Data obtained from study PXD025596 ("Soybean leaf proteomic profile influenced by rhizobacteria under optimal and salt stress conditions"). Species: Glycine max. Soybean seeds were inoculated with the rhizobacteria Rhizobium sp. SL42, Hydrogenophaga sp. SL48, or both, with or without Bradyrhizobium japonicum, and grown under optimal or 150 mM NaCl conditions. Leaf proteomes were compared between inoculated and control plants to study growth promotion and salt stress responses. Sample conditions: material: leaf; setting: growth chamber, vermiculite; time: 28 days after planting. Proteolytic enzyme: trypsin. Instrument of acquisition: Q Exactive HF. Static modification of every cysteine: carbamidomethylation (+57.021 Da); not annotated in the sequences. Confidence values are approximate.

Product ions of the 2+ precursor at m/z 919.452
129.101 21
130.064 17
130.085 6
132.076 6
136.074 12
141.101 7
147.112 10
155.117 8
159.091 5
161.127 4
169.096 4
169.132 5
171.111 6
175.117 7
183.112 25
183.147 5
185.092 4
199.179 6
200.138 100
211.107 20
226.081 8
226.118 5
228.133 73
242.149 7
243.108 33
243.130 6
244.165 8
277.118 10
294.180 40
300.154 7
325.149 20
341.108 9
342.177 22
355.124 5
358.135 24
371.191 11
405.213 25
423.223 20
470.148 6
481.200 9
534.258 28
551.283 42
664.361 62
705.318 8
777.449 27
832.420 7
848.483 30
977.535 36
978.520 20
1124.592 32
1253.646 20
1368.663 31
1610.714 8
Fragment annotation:
y1-H2O	129.10
y1-NH3	130.09
y1	147.11
a2	200.14
b2-NH3	211.11
b2	228.13
int. LQ	242.15
int. NQ	243.11
int. EF	277.12
y2	294.18
b3-NH3	325.15
b3	342.18
int. NQD	358.14
int. LQE	371.19
y3-H2O	405.21
y3	423.22
y4-NH3	534.26
y4	551.28
y5	664.36
y6	777.45
y7	848.48
y8	977.54
y9	1124.59
y10	1253.65
y11	1368.66
Candidate: NLNQDEFEALLQEFK
Match probability: 99%
Runners-up: none in contention
Modifications: none
Elemental formula: C82H124N20O28
Calculated mass: 1836.8894 Da
Bonds covered: 13 of 14
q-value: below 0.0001
Stretches of unproven order: N1-L2